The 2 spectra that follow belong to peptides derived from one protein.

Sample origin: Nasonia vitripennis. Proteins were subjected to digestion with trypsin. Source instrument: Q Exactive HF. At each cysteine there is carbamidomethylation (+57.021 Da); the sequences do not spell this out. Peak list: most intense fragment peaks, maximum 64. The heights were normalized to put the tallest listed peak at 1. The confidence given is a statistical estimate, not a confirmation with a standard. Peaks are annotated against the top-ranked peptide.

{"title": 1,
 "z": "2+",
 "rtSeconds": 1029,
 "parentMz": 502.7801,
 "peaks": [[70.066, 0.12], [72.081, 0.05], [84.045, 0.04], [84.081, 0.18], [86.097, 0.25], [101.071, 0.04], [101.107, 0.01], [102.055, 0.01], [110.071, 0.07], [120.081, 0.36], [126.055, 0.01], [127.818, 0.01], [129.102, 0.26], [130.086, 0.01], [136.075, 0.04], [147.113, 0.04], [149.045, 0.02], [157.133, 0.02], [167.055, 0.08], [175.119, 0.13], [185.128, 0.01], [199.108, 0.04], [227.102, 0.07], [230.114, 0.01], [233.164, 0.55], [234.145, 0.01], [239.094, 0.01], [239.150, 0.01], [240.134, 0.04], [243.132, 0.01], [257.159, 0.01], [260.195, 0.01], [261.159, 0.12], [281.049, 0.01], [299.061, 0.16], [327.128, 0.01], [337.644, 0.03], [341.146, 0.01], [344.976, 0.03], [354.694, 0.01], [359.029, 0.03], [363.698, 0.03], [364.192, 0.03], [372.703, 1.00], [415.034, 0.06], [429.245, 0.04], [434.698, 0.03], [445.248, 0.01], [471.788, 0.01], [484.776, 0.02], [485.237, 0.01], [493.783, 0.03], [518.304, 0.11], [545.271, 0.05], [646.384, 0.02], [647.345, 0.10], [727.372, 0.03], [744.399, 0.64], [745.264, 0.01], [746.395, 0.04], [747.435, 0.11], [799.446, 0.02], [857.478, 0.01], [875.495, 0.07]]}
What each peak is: {"175.12": "y1 +R", "518.30": "y4 +NTK", "647.35": "y5 +E", "744.40": "y6 +P", "372.70": "y6^2", "857.48": "y7 +L", "429.25": "y7^2", "261.16": "b2 +FL", "727.37": "y6-NH3", "363.70": "y6-H2O^2", "364.19": "y6-NH3^2", "233.16": "a2", "199.11": "PE-CO internal", "227.10": "PE internal", "341.15": "PEN internal", "70.07": "imm(P)", "84.05": "imm(E-H2O)", "84.08": "imm(K-NH3)", "86.10": "imm(L/I)", "101.11": "imm(K)", "102.06": "imm(E)", "120.08": "imm(F)"}
Candidate: FLPENTKR
P(correct): 99%

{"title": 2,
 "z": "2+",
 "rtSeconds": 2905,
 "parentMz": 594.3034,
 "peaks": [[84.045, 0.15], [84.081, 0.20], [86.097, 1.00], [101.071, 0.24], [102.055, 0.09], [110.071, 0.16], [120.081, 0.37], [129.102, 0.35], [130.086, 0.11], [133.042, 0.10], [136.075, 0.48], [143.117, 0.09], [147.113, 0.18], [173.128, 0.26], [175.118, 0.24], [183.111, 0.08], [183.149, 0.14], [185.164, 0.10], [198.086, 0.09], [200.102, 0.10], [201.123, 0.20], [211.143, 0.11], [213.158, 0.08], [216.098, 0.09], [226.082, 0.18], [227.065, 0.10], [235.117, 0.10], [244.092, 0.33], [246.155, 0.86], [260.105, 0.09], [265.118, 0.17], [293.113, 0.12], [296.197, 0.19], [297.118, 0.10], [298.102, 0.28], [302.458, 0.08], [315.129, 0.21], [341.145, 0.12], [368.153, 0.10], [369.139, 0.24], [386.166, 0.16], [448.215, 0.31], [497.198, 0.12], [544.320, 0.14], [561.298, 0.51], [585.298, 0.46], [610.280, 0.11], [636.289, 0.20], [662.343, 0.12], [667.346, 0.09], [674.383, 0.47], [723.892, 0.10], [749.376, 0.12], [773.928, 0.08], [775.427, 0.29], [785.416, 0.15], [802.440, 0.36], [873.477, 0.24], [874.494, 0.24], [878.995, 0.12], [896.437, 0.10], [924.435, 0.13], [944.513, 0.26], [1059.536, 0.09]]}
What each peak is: {"175.12": "y1 +R", "246.16": "y2 +A", "448.22": "y4 +SD", "561.30": "y5 +L", "674.38": "y6 +L", "802.44": "y7 +Q", "873.48": "y8 +A", "944.51": "y9 +A", "1059.54": "y10 +D", "244.09": "b2 +QD", "315.13": "b3 +A", "386.17": "b4 +A", "785.42": "y7-NH3", "226.08": "b2-H2O", "227.07": "b2-NH3", "297.12": "b3-H2O", "298.10": "b3-NH3", "368.15": "b4-H2O", "369.14": "b4-NH3", "497.20": "b5-NH3", "610.28": "b6-NH3", "924.44": "b9-H2O", "101.07": "a1", "216.10": "a2", "585.30": "precursor-H2O^2", "173.13": "LS-CO internal", "183.11": "LS-H2O internal", "200.10": "AQ internal", "201.12": "LS internal", "84.05": "imm(Q-NH3)", "86.10": "imm(L/I)"}
Candidate: QDAAQLLSDAR
P(correct): 99%

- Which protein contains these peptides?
  Serpin domain-containing protein (A0A7M6UNT5).

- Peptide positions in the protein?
  QDAAQLLSDAR (38-48), FLPENTKR (218-225).

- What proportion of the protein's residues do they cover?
  Covered residues: 19/442 (4%).